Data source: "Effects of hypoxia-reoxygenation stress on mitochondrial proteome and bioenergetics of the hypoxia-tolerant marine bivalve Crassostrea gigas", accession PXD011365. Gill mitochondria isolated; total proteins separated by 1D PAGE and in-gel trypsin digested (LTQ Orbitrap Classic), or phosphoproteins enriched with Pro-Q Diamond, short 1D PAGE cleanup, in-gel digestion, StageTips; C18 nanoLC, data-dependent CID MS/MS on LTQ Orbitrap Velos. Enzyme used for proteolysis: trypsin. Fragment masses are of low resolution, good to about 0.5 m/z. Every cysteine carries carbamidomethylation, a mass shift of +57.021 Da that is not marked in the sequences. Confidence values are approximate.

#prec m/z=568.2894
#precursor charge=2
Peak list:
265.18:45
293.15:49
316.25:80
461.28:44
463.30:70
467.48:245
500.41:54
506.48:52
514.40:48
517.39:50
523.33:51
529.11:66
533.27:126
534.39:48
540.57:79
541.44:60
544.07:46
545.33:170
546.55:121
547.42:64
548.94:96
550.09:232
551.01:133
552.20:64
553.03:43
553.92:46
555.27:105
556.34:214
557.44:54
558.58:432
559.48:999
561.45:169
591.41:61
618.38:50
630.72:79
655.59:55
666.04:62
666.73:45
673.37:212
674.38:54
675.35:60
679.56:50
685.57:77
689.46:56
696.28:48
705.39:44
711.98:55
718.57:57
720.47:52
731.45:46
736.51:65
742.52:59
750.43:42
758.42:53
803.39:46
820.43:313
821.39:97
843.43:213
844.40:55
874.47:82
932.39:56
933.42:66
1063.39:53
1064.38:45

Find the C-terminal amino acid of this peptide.
K, lysine.

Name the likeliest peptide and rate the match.
SDIFQNNLGK (0.99)

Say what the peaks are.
{"b3": 316.25, "b4": 463.30, "y8++": 467.48, "y5": 545.33, "parent-H2O++": 559.48, "b5": 591.41, "y6": 673.37, "y6 M+1": 674.38, "b6": 705.39, "y7-NH3": 803.39, "y7": 820.43, "y7 M+1": 821.39, "b8": 932.39}

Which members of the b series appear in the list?
b3, b4, b5, b6 and b8.

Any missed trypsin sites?
No, none.